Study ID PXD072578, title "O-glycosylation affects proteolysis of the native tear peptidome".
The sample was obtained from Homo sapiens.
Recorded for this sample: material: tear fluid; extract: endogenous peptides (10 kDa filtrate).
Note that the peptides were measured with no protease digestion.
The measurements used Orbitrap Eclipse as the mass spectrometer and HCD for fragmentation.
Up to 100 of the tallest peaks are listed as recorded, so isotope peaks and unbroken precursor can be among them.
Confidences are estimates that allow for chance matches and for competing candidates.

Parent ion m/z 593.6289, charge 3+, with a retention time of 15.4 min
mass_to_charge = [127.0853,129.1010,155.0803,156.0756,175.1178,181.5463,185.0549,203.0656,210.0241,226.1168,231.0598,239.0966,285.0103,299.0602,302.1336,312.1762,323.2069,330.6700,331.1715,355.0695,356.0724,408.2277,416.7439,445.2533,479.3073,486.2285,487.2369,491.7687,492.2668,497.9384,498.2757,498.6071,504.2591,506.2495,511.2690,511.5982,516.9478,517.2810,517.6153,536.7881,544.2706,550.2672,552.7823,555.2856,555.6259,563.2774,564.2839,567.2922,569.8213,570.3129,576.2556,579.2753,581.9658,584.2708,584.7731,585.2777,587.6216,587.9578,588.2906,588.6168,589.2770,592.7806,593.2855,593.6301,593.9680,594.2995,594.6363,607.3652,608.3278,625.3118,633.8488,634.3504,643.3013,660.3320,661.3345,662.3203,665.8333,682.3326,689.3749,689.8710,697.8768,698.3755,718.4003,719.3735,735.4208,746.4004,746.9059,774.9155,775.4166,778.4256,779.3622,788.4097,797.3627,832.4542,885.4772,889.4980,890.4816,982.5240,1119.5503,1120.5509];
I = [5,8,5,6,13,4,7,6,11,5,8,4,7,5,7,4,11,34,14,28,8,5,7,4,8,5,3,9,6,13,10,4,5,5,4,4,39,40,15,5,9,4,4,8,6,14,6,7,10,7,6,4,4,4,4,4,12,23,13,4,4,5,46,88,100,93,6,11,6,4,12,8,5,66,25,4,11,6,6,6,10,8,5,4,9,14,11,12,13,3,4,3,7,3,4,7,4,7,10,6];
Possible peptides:
#1 DDGPQQRPPKPGGHHR: 0.99
Calculated monoisotopic mass: 1777.8721 Da
Share of listed intensity explained: 72%
Cleavages seen: 14 of 15
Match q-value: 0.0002
Protein match: Proline-rich protein 4 (PRR4, Q16378)
Position in protein: 66-81
Taxon: Homo sapiens
Neutral mass: 1777.865 Da
Order not shown by the fragments: P9-K10
Assigned peaks: 127.0853 = internal GP-CO; 155.0803 = internal GP; 175.1178 = y1; 203.0656 = a2; 226.1168 = internal PQ; 231.0598 = b2; 312.1762 = y2; 323.2069 = internal PPK; 330.6700 = y6 2+; 331.1715 = y6 2+ iso1; 479.3073 = internal RPPK; 491.7687 = y9 2+; 492.2668 = y9 2+ iso1; 497.9384 = y13 3+; 498.2757 = y13 3+ iso1; 498.6071 = y13 3+ iso2; 506.2495 = y4; 516.9478 = y14 3+; 517.2810 = y14 3+ iso1; 517.6153 = y14 3+ iso2; 555.2856 = y15 3+; 563.2774 = y5; 564.2839 = y5 iso1; 569.8213 = y10 2+; 587.6216 = precursor-H2O 3+; 587.9578 = precursor-NH3 3+; 588.2906 = precursor-NH3 3+ iso1; 593.6301 = precursor 3+; 593.9680 = precursor 3+ iso1; 594.2995 = precursor 3+ iso2; 594.6363 = precursor 3+ iso3; 633.8488 = y11 2+; 634.3504 = y11 2+ iso1; 643.3013 = y6-NH3; 660.3320 = y6; 661.3345 = y6 iso1; 665.8333 = b13 2+; 689.3749 = y12-NH3 2+; 689.8710 = y12-NH3 2+ iso1; 697.8768 = y12 2+; 698.3755 = y12 2+ iso1; 746.4004 = y13 2+; 746.9059 = y13 2+ iso1; 774.9155 = y14 2+; 775.4166 = y14 2+ iso1; 797.3627 = b7; 885.4772 = y8; 982.5240 = y9; 1119.5503 = b10; 1120.5509 = b10 iso1